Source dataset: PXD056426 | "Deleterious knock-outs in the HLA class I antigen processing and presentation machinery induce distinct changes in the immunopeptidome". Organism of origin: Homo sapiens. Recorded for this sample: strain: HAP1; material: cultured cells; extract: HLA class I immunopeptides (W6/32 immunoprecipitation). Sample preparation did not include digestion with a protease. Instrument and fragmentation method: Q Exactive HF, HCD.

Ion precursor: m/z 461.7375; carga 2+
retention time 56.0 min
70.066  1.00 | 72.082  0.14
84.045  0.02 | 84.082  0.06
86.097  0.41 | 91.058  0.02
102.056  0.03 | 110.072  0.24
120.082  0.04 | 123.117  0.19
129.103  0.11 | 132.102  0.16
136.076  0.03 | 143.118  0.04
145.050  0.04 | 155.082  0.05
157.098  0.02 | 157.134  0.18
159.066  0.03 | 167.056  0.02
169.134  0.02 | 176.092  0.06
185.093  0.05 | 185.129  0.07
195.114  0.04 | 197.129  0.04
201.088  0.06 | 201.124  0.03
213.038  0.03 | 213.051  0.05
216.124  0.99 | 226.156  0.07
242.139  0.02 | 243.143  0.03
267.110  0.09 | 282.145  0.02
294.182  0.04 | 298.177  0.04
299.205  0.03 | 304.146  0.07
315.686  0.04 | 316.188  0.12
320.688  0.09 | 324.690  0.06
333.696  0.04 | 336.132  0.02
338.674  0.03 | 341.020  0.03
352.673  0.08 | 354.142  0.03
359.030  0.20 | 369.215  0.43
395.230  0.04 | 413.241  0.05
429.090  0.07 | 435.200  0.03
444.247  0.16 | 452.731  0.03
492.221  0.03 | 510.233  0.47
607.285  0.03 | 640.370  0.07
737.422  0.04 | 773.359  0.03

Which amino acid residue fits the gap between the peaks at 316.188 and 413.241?
It works out to 97.053, which fits proline (P) (residue mass 97.053).

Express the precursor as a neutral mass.
Neutral mass = 2 × (m/z − 1.00728) = 921.460 Da.

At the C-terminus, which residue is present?
Leucine or isoleucine, i.e. L/I.

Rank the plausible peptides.
HESVGPPSL
Confidence: firm

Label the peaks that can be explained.
132.102 y1
316.188 y3
413.241 y4
267.110 b2
354.142 b3
510.233 b5
607.285 b6
304.146 b6²⁺
352.673 b7²⁺
201.124 y2-H2O
298.177 y3-H2O
395.230 y4-H2O
336.132 b3-H2O
435.200 b4-H2O
492.221 b5-H2O
773.359 b8-H2O
452.731 p-H2O²⁺
129.103 internal VG-CO
155.082 internal GP
157.098 internal VG
185.093 internal PS
195.114 internal PP
282.145 internal PPS
70.066 P immonium
72.082 V immonium
84.045 E-H2O immonium
86.097 L/I immonium
102.056 E immonium
110.072 H immonium

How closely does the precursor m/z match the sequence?
Expected m/z 461.7351; deviation +5.3 ppm.

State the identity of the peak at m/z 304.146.
m/z 304.146: b6²⁺, the first 6 residues (HESVGP), charge 2+.

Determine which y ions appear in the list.
y1, y3 and y4.